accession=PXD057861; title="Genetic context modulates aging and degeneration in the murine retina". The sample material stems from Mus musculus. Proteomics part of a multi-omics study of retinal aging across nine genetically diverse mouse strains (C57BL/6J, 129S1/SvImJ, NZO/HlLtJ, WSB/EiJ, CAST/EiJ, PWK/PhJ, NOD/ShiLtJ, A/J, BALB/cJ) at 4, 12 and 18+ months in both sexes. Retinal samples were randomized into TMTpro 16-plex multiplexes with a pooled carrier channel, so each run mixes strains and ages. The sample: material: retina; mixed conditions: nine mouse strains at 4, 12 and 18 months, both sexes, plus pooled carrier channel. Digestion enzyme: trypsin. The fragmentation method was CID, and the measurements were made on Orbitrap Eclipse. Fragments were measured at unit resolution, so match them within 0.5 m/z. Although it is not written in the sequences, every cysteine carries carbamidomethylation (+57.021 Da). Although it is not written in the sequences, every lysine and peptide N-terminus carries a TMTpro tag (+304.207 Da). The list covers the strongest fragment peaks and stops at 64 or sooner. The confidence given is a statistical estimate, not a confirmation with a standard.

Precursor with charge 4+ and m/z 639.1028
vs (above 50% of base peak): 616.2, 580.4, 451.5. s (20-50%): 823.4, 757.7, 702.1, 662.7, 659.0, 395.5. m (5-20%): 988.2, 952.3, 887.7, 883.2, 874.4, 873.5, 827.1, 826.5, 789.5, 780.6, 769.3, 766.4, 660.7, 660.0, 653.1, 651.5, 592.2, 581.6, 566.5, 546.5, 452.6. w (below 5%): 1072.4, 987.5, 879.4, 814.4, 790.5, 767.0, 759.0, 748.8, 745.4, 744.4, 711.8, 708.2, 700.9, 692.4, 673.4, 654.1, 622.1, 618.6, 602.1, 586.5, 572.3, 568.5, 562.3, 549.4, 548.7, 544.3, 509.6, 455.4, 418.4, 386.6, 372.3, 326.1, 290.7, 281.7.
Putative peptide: LQNELDNVSTLLEEAEK (confidence 99%)
Modified residues: only the fixed ones; Molecular formula: C98[13C]14H187N23[15N]4O39; Explained intensity: 67%; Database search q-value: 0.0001; Protein: Myosin-10 (Myh10, Q61879); Neutral mass: 2552.382 Da
Fragment annotation: y1 (451.5) | y2 (580.4) | y3 (651.5) | y4 (780.6) | y9²⁺ (662.7) | y11²⁺ (769.3) | y12²⁺ (826.5) | y13²⁺ (883.2) | b1 (418.4) | b2 (546.5) | b4 (789.5) | b4²⁺ (395.5) | b8²⁺ (616.2) | b12²⁺ (823.4) | b13²⁺ (887.7) | b14²⁺ (952.3) | b11-H2O²⁺ (757.7) | y1 iso1 (452.6) | y2 iso1 (581.6) | b4 iso1 (790.5)